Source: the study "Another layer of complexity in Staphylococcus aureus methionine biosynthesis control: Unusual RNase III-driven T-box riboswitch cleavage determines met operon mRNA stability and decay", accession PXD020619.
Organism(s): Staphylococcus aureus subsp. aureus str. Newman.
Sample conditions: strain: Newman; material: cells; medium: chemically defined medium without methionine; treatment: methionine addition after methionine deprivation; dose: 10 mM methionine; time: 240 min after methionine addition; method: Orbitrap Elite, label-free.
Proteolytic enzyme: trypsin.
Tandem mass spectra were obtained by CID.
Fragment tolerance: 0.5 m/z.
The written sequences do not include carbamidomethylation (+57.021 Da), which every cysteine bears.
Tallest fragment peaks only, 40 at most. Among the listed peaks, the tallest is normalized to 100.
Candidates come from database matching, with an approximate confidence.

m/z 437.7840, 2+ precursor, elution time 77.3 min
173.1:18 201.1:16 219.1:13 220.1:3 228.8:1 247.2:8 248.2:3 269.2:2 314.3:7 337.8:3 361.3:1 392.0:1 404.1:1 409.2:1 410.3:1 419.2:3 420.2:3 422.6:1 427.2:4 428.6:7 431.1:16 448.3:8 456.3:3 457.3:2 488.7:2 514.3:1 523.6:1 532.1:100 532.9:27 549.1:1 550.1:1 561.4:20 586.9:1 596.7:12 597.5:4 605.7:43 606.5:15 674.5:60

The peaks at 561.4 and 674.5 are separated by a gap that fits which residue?
Taking the difference yields 113.1, in agreement with leucine or isoleucine (L/I), residue mass 113.1.

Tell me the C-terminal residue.
Lysine, symbol K.

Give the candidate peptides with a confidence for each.
SLLLSLTK (very high, 99%)

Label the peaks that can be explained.
a(2) 173.1; b(2) 201.1; y(2) 248.2; b(3) 314.3; y(6)^2 337.8; y(3) 361.3; b(4) 427.2; y(4) 448.3; y(5) 561.4; y(6) 674.5

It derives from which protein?
Heptaprenyl diphosphate synthase component II (hepT, A0A0H3K8L1), residues 308 to 315.

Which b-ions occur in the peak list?
b2, b3 and b4.

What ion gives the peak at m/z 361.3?
It is y(3) at m/z 361.3: the last 3 residues (LTK), charge 1+.